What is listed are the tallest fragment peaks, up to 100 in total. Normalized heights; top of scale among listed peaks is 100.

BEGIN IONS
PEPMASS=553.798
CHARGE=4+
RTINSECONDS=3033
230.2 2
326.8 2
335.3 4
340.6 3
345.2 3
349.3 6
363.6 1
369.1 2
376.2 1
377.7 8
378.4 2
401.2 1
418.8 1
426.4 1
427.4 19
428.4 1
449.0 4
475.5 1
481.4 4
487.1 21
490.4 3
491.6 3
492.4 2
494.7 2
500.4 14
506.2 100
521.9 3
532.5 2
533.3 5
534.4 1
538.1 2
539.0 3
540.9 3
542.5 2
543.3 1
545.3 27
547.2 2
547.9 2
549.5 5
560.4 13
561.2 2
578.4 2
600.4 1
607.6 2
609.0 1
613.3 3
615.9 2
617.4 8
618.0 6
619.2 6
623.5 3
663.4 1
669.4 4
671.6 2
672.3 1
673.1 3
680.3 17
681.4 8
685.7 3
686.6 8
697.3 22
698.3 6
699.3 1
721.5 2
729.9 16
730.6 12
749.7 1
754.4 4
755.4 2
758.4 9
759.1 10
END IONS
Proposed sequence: (+229.16)-DTNHGPQNHEAHLRK(+229.16) (prob. 0.98)
Formula: C88[13C]8H152N30[15N]2O28
Peak identities: 427.4 y5^2, 729.9 y10^2, 487.1 y10^3, 758.4 y11^2, 506.2 y11^3, 345.2 b1, 697.3 b4, 754.4 b5, 377.7 b5^2, 490.4 b7^2, 560.4 b3 or y7^2, 680.3 b10^2 or b4-NH3, 698.3 b4+i, 755.4 b5+i

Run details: This sample is of Rattus norvegicus origin. Conditions of this sample: strain: Han Wistar (RjHan:WI); time: 12 weeks on diet; diet: CDAA and CSAA animals mixed in one TMT plex. Cleavage enzyme: trypsin. The peptide ions were fragmented by CID; the mass spectrometer was Orbitrap Fusion Lumos. Low-resolution MS/MS; allow 0.5 m/z on fragment masses.